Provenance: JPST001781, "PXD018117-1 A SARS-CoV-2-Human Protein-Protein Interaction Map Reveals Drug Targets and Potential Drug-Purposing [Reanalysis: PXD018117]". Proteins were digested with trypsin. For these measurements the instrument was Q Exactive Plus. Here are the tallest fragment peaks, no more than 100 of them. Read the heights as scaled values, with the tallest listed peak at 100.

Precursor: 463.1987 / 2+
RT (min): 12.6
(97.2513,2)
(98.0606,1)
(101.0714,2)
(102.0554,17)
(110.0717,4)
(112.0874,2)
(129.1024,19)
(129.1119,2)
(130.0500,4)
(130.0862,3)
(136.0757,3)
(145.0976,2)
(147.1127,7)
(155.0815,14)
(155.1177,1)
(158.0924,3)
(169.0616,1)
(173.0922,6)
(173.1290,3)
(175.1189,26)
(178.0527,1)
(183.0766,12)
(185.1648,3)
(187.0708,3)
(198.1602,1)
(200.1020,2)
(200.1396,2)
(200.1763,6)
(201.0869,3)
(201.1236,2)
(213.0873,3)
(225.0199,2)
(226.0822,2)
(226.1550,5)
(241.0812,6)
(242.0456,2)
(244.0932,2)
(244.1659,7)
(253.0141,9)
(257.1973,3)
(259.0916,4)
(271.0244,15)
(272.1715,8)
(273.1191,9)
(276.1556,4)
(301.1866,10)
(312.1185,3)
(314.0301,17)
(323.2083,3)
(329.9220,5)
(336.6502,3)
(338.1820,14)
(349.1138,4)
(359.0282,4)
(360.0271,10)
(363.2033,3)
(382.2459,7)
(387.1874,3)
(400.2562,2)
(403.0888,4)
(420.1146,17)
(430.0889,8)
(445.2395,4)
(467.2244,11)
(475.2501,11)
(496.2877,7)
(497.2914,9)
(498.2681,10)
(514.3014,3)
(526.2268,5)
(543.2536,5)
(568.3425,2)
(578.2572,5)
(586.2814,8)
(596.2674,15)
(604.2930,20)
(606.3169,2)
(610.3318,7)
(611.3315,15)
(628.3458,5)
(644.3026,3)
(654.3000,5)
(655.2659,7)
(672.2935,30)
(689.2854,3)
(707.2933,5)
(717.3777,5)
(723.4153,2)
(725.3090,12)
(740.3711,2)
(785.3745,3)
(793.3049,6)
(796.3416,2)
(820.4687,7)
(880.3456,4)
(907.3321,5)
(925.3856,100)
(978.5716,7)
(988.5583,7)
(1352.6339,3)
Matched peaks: 175.12 [y1]; 338.18 [y2]; 467.22 [y3]; 596.27 [y4]; 725.31 [y5]; 796.34 [y6]; 201.09 [b2]; 158.09 [y1-NH3]; 578.26 [y4-H2O]; 707.29 [y5-H2O]; 183.08 [b2-H2O]; 312.12 [b3-H2O]; 102.06 [a1]; 173.09 [a2]; 925.39 [prec]; 112.09 [immonium R-NH3]; 129.11 [immonium R]; 136.08 [immonium Y]
Best hit: EAEEEYR [secure]
Mods: none
Calculated monoisotopic mass: 924.3825 Da
Intensity explained: 34%
Backbone bonds with an ion: 6 of 6
Measured neutral mass: 924.383 Da